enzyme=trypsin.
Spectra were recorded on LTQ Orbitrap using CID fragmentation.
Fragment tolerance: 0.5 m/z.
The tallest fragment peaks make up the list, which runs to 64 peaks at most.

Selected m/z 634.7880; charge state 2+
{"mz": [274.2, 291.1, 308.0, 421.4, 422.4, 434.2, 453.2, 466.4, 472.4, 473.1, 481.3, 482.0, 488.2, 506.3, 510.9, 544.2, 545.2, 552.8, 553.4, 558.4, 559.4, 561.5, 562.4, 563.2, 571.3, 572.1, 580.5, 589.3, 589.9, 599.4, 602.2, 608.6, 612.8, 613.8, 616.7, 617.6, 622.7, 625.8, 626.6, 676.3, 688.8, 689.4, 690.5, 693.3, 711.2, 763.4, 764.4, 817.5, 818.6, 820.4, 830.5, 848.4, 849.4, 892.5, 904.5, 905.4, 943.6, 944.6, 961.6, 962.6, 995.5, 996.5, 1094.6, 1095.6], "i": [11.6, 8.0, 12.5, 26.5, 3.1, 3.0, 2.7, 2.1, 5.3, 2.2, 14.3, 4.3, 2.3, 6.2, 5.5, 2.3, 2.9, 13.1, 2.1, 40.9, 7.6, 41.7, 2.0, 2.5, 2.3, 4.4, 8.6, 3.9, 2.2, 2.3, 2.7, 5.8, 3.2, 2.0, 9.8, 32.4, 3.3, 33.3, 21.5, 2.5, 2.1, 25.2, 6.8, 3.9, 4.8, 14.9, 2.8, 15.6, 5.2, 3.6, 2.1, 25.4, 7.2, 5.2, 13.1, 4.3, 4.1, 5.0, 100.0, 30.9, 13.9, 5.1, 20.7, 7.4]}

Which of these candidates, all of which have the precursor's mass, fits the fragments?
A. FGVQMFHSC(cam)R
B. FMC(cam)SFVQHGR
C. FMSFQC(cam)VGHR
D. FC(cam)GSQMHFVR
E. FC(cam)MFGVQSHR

Choose D, FC(cam)GSQMHFVR.

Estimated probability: 0.99
What each peak is:
274.2 y2
421.4 y3
558.4 y4
689.4 y5
817.5 y6
904.5 y7
961.6 y8
481.3 y8^2
561.5 y9^2
308.0 b2
711.2 b6
848.4 b7
995.5 b8
1094.6 b9
943.6 y8-H2O
944.6 y8-NH3
434.2 b4-H2O
563.2 b5-NH3
693.3 b6-H2O
830.5 b7-H2O
820.4 a7
625.8 precursor-H2O^2
422.4 y3 isotope
559.4 y4 isotope
690.5 y5 isotope
818.6 y6 isotope
849.4 b7 isotope
905.4 y7 isotope
962.6 y8 isotope
996.5 b8 isotope
1095.6 b9 isotope